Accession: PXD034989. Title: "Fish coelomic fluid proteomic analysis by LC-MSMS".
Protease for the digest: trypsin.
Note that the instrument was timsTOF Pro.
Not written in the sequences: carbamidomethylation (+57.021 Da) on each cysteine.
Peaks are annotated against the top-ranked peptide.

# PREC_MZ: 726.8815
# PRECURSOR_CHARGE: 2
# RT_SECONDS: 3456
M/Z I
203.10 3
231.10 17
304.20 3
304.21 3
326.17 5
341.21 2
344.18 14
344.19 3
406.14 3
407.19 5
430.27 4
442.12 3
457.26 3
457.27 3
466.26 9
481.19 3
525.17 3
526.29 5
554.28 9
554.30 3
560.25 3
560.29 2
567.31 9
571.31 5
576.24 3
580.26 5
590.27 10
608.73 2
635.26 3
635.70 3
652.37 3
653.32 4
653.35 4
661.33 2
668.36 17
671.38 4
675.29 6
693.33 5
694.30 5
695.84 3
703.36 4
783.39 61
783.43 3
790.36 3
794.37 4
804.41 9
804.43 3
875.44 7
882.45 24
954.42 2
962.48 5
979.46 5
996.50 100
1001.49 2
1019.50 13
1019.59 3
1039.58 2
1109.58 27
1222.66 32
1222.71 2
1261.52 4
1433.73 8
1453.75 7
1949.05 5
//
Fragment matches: y4 at 466.26; y5 +T at 567.31; y6 +T at 668.36; y7 +D at 783.39; y8 +V at 882.45; y9 +N at 996.50; y10 +L at 1109.58; y11 +L at 1222.66; b2 +TE at 231.10; b3 +L at 344.18; b5 +LN at 571.31; y9-NH3 at 979.46; b3-H2O at 326.17; b5-NH3 at 554.28; b6-H2O at 652.37; b6-NH3 at 653.35; a2 at 203.10; int(LLN) at 341.21; int(DTTY) at 481.19
Call: TELLNVDTTYVGK
Confidence in the match: 0.99
Modifications: none | Calculated mass: 1451.7508 Da | Error: -1.6 ppm | Bonds covered: 8 of 12 | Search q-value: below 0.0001 | Measured neutral mass: 1451.748 Da